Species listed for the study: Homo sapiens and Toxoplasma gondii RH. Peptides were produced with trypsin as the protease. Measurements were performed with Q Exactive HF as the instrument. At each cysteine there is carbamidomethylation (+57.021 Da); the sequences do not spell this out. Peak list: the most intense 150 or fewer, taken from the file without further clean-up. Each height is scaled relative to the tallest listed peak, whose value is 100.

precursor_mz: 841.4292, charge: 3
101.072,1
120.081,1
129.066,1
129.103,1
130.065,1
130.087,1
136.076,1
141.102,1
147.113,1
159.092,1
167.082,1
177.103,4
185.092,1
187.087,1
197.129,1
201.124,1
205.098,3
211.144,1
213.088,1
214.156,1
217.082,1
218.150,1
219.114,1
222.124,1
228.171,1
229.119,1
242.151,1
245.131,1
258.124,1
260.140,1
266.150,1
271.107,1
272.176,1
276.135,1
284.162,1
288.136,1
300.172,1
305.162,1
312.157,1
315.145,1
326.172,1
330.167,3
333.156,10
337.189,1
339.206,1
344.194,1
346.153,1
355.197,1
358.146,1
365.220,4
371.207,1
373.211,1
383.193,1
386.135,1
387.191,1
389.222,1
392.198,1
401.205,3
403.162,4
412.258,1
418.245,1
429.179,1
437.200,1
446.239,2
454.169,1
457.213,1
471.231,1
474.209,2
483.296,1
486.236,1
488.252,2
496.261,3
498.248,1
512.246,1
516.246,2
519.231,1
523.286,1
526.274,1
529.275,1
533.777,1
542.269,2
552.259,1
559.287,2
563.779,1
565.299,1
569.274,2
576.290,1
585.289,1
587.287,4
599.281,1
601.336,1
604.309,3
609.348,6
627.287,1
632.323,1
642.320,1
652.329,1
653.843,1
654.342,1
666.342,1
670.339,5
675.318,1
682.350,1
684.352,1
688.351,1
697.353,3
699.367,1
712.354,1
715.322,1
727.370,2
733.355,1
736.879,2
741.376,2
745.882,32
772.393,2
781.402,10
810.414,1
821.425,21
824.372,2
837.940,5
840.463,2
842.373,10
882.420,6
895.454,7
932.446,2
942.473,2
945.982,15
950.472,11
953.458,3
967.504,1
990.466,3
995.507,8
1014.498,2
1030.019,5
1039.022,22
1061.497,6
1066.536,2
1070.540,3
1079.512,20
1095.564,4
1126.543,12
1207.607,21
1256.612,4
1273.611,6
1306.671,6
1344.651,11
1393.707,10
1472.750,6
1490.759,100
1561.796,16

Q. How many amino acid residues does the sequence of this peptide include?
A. It has 22 residues.

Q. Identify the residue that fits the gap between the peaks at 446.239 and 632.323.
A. gap=186.084; residue=tryptophan (W); residue mass=186.079

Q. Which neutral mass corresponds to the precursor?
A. 2521.266 Da, where the mass equals 3 times (m/z − 1.00728).

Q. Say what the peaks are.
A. 101.072 -> Imm-Q, 120.081 -> Imm-F, 129.103 -> y1-18, 130.087 -> y1-17, 147.113 -> y1, 159.092 -> Imm-W, 167.082 -> int. PS-18, 177.103 -> a2, 185.092 -> int. PS, 187.087 -> b2-18, 201.124 -> y2-17, 205.098 -> b2, 213.088 -> int. PD, 214.156 -> int. QI-28, 217.082 -> int. TD, 218.150 -> y2, 219.114 -> int. FA, 228.171 -> int. VK, 229.119 -> int. DL, 242.151 -> int. QI, 245.131 -> int. LM, 260.140 -> int. WT-28, 266.150 -> int. PSV-18, 272.176 -> int. IW-28, 276.135 -> int. FQ, 284.162 -> int. PSV, 288.136 -> int. WT, 300.172 -> int. IW, 305.162 -> a3, 312.157 -> int. TDL-18, 315.145 -> b3-18, 326.172 -> int. PDL, 330.167 -> int. TDL, 333.156 -> b3, 355.197 -> int. APSV, 365.220 -> y3, 387.191 -> int. KEE, 389.222 -> int. FQI, 392.198 -> int. LMF, 401.205 -> int. TDLA, 403.162 -> int. WTD, 412.258 -> int. PSVK, 418.245 -> a4, 446.239 -> b4, 457.213 -> int. PDLM, 496.261 -> y4, 516.246 -> int. IWTD, 529.275 -> int. QIWT, 604.309 -> y10^2, 609.348 -> y5, 632.323 -> b5, 653.843 -> y11^2, 670.339 -> int. PSVKEE, 675.318 -> int. PDLMFA, 688.351 -> y12-18^2, 697.353 -> y12^2, 736.879 -> y13-18^2, 745.882 -> y13^2, 772.393 -> y14-18^2, 781.402 -> y14^2, 821.425 -> y7, 837.940 -> y15^2, 895.454 -> y16^2, 945.982 -> y17^2, 950.472 -> y8, 1014.498 -> b9-18, 1030.019 -> y18-18^2, 1039.022 -> y18^2, 1061.497 -> y9-18, 1079.512 -> y9, 1095.564 -> y19^2, 1207.607 -> y10, 1306.671 -> y11, 1393.707 -> y12, 1472.750 -> y13-18, 1490.759 -> y13, 1561.796 -> y14

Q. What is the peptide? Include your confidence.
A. GFQIWTDLAPSVKEEPDLMFAK
Estimated probability: 99%

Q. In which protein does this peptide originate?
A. Myosin-A (O00934, Toxoplasma gondii), residues 35 to 56; it is shared, with other genes numbering 1.

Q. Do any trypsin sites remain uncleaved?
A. Yes, 1: after K13.

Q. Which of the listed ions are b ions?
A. b2, b3, b4 and b5.